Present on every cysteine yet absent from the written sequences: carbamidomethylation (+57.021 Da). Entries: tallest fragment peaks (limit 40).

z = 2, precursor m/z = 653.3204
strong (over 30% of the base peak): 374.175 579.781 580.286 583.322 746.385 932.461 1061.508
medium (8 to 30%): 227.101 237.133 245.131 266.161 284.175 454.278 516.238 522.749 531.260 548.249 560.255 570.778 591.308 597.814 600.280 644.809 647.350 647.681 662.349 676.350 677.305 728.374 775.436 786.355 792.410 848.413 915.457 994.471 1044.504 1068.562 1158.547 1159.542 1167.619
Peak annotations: internal-PE at 227.10; b2 at 245.13; y2-H2O at 266.16; y2 at 284.18; b3 at 374.18; y4 at 454.28; y8-NH3²⁺ at 522.75; y8²⁺ at 531.26; b4 at 560.26; y9-H2O²⁺ at 570.78; y9²⁺ at 579.78; y9²⁺ M+1 at 580.29; y5 at 583.32; precursor-NH3²⁺ at 644.81; y6-H2O at 728.37; y6 at 746.39; y7 at 932.46; y8 at 1061.51; y9 at 1158.55; b9 at 1159.54
Interpretation: FPEWYEGLHK (0.99)
Cleavages seen: 8 of 9

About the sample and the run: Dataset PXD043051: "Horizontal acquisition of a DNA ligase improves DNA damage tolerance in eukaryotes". Sample organism: Adineta vaga. The sample: material: whole animal soluble protein extract. Protease for the digest: trypsin. Which instrument? timsTOF Pro.